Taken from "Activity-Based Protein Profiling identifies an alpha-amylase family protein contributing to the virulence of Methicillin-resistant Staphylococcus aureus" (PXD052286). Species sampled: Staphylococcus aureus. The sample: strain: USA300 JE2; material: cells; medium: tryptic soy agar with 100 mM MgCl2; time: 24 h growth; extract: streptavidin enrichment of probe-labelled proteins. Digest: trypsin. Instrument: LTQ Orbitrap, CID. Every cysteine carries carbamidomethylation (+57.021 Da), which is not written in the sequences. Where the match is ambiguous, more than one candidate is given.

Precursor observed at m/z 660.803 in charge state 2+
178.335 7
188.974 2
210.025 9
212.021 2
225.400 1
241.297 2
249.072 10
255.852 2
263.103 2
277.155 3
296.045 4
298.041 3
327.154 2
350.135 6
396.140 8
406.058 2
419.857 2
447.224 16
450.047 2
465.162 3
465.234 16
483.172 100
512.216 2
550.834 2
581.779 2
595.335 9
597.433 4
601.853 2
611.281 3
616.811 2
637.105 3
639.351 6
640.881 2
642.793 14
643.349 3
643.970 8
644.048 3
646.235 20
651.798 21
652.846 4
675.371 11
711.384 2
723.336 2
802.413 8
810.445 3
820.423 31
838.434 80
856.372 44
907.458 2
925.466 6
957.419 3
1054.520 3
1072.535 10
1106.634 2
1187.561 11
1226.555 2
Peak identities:
483.172 → y4
838.434 → b7
856.372 → y7
820.423 → b7-H2O
651.798 → prec-H2O^2
646.235 → y5
447.224 → b4-H2O
465.234 → b4
1187.561 → b10
675.371 → b6
249.072 → y2
1072.535 → b9
396.140 → y3
925.466 → b8
350.135 → internal SFD
277.155 → b2
957.419 → y8
1054.520 → b9-H2O
810.445 → a7
465.162 → y4-H2O
723.336 → internal PLYSFD
907.458 → b8-H2O
263.103 → internal FD
Likeliest peptide: YLSTPLYSFDD, probability 99%
Modified residues: none; Theoretical neutral mass: 1319.5921 Da; Share of listed intensity explained: 78%; Backbone bonds with an ion: 8 of 10; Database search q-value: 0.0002; From protein: Cysteine synthase (cysK, P63870); Location: 300-310; Taxon: Staphylococcus aureus